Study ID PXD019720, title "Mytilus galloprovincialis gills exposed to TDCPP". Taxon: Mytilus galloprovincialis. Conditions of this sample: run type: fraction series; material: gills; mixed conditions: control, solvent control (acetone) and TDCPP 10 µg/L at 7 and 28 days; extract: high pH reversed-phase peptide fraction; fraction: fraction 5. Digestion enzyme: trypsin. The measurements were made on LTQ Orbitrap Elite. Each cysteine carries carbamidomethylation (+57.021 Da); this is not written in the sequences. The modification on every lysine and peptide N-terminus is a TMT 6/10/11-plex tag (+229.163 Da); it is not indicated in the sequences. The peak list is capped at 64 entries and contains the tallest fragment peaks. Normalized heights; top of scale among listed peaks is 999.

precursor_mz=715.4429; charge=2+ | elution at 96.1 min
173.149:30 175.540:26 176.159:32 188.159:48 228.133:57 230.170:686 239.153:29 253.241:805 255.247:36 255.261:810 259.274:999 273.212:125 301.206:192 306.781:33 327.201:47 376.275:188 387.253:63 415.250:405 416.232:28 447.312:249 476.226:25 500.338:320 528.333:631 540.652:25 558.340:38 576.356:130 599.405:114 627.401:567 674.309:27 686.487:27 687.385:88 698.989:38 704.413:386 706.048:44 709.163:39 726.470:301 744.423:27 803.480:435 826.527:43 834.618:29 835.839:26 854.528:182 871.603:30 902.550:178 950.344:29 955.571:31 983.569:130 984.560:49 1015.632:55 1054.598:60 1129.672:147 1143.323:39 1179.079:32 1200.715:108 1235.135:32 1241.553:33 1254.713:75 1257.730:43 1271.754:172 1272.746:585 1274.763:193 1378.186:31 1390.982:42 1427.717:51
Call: ANLVVQEAK (0.99)
Modifications: only the fixed ones | Molecular formula: C58[13C]8H114N14[15N]2O18 | Calculated monoisotopic mass: 1428.8706 Da | Precursor error: +0.4 ppm | Backbone bonds with an ion: 8 of 8 | Protein match: Dynein heavy chain, axonemal (MGAL_10B085544, A0A8B6FT09) | Position in protein: 3437-3445 | Taxon: Mytilus galloprovincialis | Order not shown by the fragments: none
Peak annotations: 376.28 y1, 447.31 y2, 576.36 y3, 704.41 y4, 803.48 y5, 902.55 y6, 1015.63 y7, 1129.67 y8, 301.21 b1, 415.25 b2, 528.33 b3, 627.40 b4, 726.47 b5, 854.53 b6, 983.57 b7, 1054.60 b8, 558.34 y3-H2O, 687.39 y4-NH3, 273.21 a1, 387.25 a2, 500.34 a3, 599.41 a4, 826.53 a6, 955.57 a7, 228.13 int(NL), 327.20 int(NLV), 230.17 intact tag